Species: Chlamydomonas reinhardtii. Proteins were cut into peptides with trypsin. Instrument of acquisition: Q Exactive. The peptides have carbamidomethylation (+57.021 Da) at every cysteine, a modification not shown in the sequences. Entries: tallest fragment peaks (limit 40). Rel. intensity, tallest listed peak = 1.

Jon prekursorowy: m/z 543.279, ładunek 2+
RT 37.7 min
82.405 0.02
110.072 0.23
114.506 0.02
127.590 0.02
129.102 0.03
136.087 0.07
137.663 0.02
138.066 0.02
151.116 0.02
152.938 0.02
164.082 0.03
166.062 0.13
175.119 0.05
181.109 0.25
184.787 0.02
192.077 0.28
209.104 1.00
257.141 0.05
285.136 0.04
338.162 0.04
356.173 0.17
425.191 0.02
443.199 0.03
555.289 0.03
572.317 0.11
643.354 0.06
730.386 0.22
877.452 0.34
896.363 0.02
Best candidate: AHFSAPSNVR, 99%
Chemical formula: C47H72N16O14; Cleavages seen: 5 of 9; Observed mass: 1084.543 Da
Peak identities:
175.12,y(1)
572.32,y(5)
643.35,y(6)
730.39,y(7)
877.45,y(8)
209.10,b(2)
356.17,b(3)
555.29,y(5)-NH3
338.16,b(3)-H2O
425.19,b(4)-H2O
181.11,a(2)
257.14,internal HF-CO
285.14,internal HF
110.07,imm. H